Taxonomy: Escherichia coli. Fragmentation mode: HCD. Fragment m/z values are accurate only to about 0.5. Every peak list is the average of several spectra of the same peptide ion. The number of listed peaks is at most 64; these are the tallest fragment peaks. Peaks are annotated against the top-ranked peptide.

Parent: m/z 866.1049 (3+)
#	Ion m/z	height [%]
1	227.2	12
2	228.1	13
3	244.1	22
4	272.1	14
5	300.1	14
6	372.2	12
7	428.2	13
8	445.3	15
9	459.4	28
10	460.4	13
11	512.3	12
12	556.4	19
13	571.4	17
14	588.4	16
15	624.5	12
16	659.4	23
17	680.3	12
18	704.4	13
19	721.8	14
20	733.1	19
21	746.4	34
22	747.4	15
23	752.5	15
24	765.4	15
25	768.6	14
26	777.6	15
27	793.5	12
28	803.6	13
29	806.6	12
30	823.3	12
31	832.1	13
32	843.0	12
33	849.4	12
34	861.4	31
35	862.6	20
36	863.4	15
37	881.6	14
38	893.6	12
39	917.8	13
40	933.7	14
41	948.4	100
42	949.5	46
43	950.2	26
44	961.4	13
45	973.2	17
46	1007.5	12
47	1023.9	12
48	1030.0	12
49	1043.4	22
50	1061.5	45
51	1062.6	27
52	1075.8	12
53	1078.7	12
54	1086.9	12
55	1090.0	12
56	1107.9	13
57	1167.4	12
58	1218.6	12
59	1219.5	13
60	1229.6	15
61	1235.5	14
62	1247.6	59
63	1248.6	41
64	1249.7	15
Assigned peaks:
  459.4 y4
  588.4 y5
  659.4 y6
  746.4 y7
  861.4 y8
  948.4 y9
  1061.5 y10
  1247.6 y11
  624.5 y11(2+)
  428.2 b4
  556.4 b5
  768.6 b14(2+)
  1229.6 y11-H2O
  747.4 y7 isotope
  862.6 y8 isotope
  949.5 y9 isotope
  1062.6 y10 isotope
  1248.6 y11 isotope
Candidate: AINEQPLN(deam)LGQGIWLSDSAEGNLR - 85%
Modified residues: deamidation on N8; Monoisotopic mass: 2595.2929 Da; Backbone bonds with an ion: 10 of 23; Protein match: Multiphosphoryl transfer protein (fruB, P69811); Order taken from the database: A1-E4, P6-I13, G21-R24